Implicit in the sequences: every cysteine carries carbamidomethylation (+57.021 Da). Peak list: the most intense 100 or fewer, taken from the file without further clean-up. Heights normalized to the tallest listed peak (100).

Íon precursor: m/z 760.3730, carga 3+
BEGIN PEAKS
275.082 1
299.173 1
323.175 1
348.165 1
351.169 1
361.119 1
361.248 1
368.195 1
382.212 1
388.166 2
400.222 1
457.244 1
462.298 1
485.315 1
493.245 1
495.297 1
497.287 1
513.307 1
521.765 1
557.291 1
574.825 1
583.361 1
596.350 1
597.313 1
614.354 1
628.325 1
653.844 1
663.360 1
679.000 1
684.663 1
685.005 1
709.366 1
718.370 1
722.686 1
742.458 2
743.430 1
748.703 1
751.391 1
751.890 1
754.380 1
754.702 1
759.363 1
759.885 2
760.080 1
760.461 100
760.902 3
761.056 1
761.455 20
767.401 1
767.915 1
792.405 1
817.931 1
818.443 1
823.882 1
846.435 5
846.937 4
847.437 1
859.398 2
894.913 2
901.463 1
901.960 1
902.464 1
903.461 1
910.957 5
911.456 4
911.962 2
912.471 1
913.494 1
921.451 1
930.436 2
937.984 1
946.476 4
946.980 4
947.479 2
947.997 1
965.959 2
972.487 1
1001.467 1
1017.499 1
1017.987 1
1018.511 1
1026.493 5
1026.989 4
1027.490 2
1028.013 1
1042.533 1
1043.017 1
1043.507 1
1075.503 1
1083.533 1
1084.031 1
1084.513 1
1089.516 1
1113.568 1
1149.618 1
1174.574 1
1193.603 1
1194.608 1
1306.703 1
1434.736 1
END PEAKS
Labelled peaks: 493.245 is y4; 663.360 is y6; 792.405 is y7; 921.451 is y8; 1193.603 is y11; 653.844 is y12^2; 1434.736 is y13; 767.401 is y14^2; 817.931 is y15^2; 846.435 is y16^2; 910.957 is y17^2; 946.476 is y18^2; 1026.493 is y19^2; 684.663 is y19^3; 1083.533 is y20^2; 722.686 is y20^3; 388.166 is b3; 323.175 is y6-H2O^2; 709.366 is y13-NH3^2; 901.960 is y17-H2O^2; 937.984 is y18-NH3^2; 1017.499 is y19-H2O^2; 1017.987 is y19-NH3^2; 754.380 is precursor-H2O^3; 754.702 is precursor-NH3^3; 299.173 is internal QLG; 361.119 is internal CAE; 846.937 is y16^2 13C; 847.437 is y16^2 13C2; 902.464 is y17-H2O^2 13C; 911.456 is y17^2 13C; 911.962 is y17^2 13C2; 912.471 is y17^2 13C3; 946.980 is y18^2 13C; 947.479 is y18^2 13C2; 1026.989 is y19^2 13C; 1027.490 is y19^2 13C2; 1084.031 is y20^2 13C; 1194.608 is y11 13C
Likeliest peptide: LNCAEGTVQLGSKEEGLSCVK
Estimated probability: 99%
Mass error: +1.7 ppm
Intensity explained: 26%
Bonds covered: 14 of 20

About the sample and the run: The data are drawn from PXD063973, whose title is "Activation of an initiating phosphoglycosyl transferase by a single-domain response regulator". Sample source (organism): Myxococcus xanthus DK 1622. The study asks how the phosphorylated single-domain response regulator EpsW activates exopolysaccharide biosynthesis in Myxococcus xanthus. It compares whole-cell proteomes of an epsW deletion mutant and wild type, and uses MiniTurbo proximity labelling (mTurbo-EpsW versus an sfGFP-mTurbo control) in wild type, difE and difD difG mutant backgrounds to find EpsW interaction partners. Sample details: strain: DK1622 background; material: cells. Enzyme used for proteolysis: trypsin. Mass spectrometer: Orbitrap Exploris 480. Fragmentation method: HCD.